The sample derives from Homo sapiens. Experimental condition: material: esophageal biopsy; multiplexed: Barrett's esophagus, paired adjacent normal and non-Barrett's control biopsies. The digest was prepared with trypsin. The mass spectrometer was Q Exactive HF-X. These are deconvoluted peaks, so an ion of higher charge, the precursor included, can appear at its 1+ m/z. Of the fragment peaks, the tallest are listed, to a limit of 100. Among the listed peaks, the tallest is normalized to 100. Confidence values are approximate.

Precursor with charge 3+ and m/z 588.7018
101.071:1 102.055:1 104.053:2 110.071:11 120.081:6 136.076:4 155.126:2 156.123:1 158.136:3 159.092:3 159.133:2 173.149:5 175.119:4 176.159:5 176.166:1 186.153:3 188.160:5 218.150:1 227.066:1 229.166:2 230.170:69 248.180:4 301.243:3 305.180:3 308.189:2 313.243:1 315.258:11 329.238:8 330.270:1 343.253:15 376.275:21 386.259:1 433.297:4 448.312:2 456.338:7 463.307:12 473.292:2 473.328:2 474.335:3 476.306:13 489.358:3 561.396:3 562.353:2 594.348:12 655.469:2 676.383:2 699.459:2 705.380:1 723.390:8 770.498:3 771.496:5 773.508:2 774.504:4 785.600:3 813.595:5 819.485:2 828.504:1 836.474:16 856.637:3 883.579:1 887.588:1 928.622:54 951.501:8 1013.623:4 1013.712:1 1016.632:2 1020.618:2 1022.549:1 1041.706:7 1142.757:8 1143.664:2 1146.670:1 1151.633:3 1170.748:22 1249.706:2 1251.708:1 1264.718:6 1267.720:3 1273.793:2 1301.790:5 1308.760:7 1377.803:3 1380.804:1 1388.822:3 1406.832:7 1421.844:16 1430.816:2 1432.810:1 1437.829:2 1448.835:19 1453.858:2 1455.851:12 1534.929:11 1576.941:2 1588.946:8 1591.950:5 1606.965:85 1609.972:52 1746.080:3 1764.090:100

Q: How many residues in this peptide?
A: Peptide length = 9 residues.

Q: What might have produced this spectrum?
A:
- (tmt)-ILK(tmt)DLEMSK(tmt) - 0.99

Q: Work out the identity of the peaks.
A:
Imm-E	102.055
Imm-M	104.053
cleaved tag	230.170
a1	315.258
b1	343.253
y1	376.275
b2	456.338
y2	463.307
y3	594.348
int LK(tmt)DL	699.459
y4-H2O	705.380
y4	723.390
a3	785.600
b3	813.595
y5	836.474
b4	928.622
y6	951.501
a5	1013.712
b5	1041.706
a6	1142.757
b6	1170.748
a7	1273.793
b7	1301.790
y7	1308.760
b8	1388.822
y8	1421.844
precursor	1764.090

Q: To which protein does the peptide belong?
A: Diacylglycerol kinase alpha (DGKA, P23743), residues 485 to 493.